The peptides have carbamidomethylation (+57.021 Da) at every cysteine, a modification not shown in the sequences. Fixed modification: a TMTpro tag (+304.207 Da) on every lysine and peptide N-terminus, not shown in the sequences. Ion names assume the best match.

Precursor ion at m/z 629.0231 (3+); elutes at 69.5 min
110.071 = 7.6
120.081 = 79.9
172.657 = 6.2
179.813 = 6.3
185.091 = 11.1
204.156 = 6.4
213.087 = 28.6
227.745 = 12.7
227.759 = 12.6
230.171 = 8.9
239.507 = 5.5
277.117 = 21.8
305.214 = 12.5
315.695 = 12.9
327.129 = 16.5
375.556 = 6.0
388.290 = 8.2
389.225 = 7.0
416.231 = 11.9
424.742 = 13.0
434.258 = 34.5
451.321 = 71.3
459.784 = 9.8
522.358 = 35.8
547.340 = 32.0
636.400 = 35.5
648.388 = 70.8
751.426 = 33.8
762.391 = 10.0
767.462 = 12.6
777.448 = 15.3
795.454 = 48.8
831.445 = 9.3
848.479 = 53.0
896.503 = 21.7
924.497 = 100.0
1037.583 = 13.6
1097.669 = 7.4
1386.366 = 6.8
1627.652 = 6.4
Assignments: 451.321 y1 | 522.358 y2 | 636.400 y3 | 751.426 y4 | 848.479 y5 | 424.742 y5++ | 434.258 b1 | 547.340 b2 | 648.388 b3 | 795.454 b4 | 924.497 b5 | 1037.583 b6 | 831.445 y5-NH3 | 416.231 y5-NH3++ | 777.448 b4-H2O | 767.462 a4 | 896.503 a5 | 185.091 internal PD-CO | 213.087 internal PD | 277.117 internal FE | 327.129 internal PDN | 120.081 imm(F) | 305.214 tag ion
Call: EITFELPDNAK
Match probability: 50%
Runners-up: ELTFELPDNAK (50%)
These differ only by I and L, which have the same mass.

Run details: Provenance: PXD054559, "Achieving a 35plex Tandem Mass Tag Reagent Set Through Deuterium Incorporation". Sampled organism(s): Homo sapiens. The study extends TMTpro isobaric tagging to a 35-plex set by adding deuterium-containing reporter variants, normalising non-deuterated and deuterated channels as separate sub-plexes joined by a bridge channel. The approach was applied to compare protein expression between human cell lines and to a cysteine chemoproteomics experiment for compounds binding Pin1 cysteine-113. Sample details: material: cells. The peptides come from proteins digested with trypsin. Fragmentation type: HCD.